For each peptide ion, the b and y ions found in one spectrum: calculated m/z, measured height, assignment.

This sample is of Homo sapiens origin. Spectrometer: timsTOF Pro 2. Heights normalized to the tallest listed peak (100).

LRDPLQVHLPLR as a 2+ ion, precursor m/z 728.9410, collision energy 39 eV
385.219 50 b3
385.256 100 y3
595.356 61 b5
635.399 25 y5
723.415 46 b6
734.467 32 y6
822.483 37 b7
862.526 9 y7
959.542 38 b8
1072.663 32 y9
1187.690 38 y10

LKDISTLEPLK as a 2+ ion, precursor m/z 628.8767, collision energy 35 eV
357.213 100 b3
357.250 99 y3
470.297 50 b4
486.292 39 y4
557.329 45 b5
599.376 29 y5
658.377 50 b6
700.424 45 y6
771.461 11 b7
787.456 70 y7
900.504 28 b8
900.540 96 y8
997.556 11 b9
1015.567 68 y9
1110.641 38 b10
1143.662 42 y10

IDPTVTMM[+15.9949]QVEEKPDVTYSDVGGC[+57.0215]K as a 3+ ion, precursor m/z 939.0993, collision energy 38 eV
427.219 44 b4
520.255 100 y5
526.287 40 b5
635.282 35 y6
713.338 48 y13(2+)
722.314 35 y7
777.859 50 y14(2+)
842.380 10 y15(2+)
865.902 43 b15(2+)
891.914 50 y16(2+)
905.411 17 b8
915.437 67 b16(2+)
955.944 75 y17(2+)
986.425 26 y9
1033.469 27 b9
1085.493 27 y10
1094.982 25 y19(2+)
1145.505 48 y20(2+)
1195.040 31 y21(2+)
1261.580 37 b11
1294.090 56 y23(2+)
1297.573 30 y12

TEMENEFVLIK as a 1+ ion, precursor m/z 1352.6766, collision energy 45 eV
472.349 91 y4
619.418 100 y5
734.266 57 b6
881.335 38 b7
980.403 34 b8
1093.487 33 b9
1206.571 38 b10

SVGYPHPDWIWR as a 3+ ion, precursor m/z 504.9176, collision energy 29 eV
361.198 52 y2
505.254 68 y7(2+)
553.780 46 y8(2+)
660.362 50 y4
663.823 56 y10(2+)
669.817 72 b11(2+)
738.357 27 b7
775.389 27 y5
872.441 100 y6
1009.500 33 y7
1106.553 50 y8

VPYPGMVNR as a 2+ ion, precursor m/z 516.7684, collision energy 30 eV
360.192 7 b3
388.230 8 y3
457.245 7 b4
519.271 1 y4
576.292 23 y5
645.307 1 b6
673.345 100 y6
836.408 17 y7
933.461 22 y8

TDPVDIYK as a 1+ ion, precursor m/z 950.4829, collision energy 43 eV
310.176 37 y2
528.230 58 b5
538.287 50 y4
641.314 56 b6
734.408 100 y6
849.435 56 y7

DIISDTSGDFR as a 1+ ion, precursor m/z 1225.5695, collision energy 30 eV
322.187 100 y2
494.236 71 y4
581.268 32 y5
682.315 51 y6
797.342 27 y7
997.458 64 y9
1110.543 44 y10